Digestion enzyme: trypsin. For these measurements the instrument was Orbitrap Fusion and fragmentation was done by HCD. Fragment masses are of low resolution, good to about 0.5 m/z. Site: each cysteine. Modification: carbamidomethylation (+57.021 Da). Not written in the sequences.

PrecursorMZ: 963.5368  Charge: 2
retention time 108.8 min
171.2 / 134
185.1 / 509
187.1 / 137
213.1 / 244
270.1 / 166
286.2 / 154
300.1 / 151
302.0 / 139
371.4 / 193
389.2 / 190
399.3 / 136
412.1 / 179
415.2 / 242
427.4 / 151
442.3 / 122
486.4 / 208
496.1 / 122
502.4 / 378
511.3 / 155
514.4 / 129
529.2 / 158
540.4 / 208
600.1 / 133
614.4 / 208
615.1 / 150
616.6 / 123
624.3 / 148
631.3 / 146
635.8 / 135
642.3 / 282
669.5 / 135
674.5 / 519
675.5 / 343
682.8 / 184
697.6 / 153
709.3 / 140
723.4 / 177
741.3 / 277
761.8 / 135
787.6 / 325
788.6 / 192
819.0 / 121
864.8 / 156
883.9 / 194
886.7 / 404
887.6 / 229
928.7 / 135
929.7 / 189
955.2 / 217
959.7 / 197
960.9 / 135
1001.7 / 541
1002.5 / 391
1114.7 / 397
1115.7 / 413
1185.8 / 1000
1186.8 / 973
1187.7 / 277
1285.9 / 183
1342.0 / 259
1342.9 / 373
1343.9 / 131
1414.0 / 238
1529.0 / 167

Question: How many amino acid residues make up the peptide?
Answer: Peptide length = 19 residues.

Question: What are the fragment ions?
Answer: y3 at 389.2 | y4 at 502.4 | y6 at 674.5 | y7 at 787.6 | y8 at 886.7 | y9 at 1001.7 | y10 at 1114.7 | y11 at 1185.8 | y13 at 1342.0 | b2 at 213.1 | b3 at 270.1 | b4 at 399.3 | b5 at 514.4 | b7 at 642.3 | b8 at 741.3 | b7-H2O at 624.3 | b8-H2O at 723.4 | a2 at 185.1 | a5 at 486.4 | a7 at 614.4 | a4 or y3-H2O at 371.4 | y7 isotope at 788.6 | y8 isotope at 887.6 | y9 isotope at 1002.5

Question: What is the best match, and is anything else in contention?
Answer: VLGEDAGVALDVLGDILTR
Assignment confidence: 90%

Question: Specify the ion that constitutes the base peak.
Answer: The annotation at m/z 1185.8 is y11, which stands for the last 11 residues (ALDVLGDILTR), charge 1+.